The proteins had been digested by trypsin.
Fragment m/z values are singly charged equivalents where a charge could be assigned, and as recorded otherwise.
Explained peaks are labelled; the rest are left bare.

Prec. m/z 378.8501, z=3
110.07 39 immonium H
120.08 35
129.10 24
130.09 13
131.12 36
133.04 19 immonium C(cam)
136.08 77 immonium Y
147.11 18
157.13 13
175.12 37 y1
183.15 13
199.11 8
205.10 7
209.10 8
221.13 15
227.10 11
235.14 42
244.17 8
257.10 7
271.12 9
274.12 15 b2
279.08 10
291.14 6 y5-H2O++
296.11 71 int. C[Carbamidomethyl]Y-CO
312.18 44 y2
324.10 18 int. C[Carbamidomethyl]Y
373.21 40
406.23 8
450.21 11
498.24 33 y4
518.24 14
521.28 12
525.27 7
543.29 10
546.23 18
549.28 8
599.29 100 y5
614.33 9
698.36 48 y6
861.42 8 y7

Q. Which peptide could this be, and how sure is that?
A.
  LC[Carbamidomethyl]YVTGEHR (secure)

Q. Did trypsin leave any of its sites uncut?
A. None.

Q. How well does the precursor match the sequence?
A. m/z (calc) = 378.8502; error = -0.3 ppm.

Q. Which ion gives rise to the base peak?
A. m/z 599.29 is identified as y5, representing the last 5 residues (TGEHR), charge 1+.

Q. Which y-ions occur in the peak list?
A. y1, y2, y4, y5, y6 and y7.